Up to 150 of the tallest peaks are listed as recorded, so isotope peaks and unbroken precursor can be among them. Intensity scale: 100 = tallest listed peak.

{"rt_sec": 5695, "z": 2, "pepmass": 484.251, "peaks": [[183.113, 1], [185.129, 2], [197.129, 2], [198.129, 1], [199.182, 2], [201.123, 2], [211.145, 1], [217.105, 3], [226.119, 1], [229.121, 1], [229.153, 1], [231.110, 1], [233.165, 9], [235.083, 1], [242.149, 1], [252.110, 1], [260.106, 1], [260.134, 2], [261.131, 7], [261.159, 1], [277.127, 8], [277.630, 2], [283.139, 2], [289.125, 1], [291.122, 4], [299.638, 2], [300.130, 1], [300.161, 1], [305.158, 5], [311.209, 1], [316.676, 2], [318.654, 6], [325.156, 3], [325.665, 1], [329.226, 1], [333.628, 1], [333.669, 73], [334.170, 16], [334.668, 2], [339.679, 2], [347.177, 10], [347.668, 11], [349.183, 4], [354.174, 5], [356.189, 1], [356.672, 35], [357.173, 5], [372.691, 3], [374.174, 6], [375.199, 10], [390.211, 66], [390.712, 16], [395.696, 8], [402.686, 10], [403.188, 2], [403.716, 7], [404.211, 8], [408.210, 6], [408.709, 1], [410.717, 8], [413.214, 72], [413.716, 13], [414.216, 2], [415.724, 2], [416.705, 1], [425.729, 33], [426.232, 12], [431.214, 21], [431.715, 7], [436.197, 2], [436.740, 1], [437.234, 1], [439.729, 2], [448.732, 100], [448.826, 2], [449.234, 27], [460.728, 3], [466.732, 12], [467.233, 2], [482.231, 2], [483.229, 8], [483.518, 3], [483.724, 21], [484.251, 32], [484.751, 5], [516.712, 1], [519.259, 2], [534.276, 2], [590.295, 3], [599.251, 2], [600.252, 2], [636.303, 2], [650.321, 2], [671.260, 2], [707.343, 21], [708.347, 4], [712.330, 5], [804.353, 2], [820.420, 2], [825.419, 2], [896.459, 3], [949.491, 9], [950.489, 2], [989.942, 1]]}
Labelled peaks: nothing assigned
Possible peptides: unidentified

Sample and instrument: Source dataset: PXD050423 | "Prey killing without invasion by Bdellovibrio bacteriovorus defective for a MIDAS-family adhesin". Proteomics of empty E. coli prey bdelloplasts left after predation by a Bdellovibrio bacteriovorus mutant lacking the MIDAS adhesin gene bd0875. The aim was to show that predator proteins secreted during failed invasion remain in the dead prey. A single enriched sample was analysed. Sample conditions: organism: Escherichia coli prey with Bdellovibrio bacteriovorus predator; strain: B. bacteriovorus HD100 Δbd0875 on E. coli S17-1; material: empty bdelloplasts enriched by Percoll gradient; genotype: predator deletion of bd0875 (MIDAS adhesin). The proteins had been digested by trypsin. Note that the data were acquired on Q Exactive with HCD fragmentation.